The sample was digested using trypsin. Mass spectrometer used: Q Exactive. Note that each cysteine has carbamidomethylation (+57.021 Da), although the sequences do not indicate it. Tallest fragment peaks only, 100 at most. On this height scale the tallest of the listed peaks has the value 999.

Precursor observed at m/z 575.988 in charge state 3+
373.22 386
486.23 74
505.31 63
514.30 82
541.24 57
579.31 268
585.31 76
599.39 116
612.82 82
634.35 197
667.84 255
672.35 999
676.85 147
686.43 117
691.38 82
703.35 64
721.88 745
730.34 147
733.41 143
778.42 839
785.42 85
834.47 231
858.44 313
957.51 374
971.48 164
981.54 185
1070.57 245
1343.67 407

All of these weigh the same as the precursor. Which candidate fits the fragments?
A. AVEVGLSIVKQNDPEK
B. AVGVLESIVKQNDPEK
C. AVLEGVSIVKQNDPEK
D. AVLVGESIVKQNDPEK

D, sequence AVLVGESIVKQNDPEK. Matched b and y ions per candidate: 7 for A, 7 for B, 8 for C and 10 for D.

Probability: 99%
Explained peaks: 373.22 [y3]; 486.23 [KQND internal]; 579.31 [y10(2+)]; 672.35 [y12(2+)]; 721.88 [y13(2+)]; 730.34 [y6]; 778.42 [y14(2+)]; 858.44 [y7]; 957.51 [y8]; 1070.57 [y9]; 1343.67 [y12]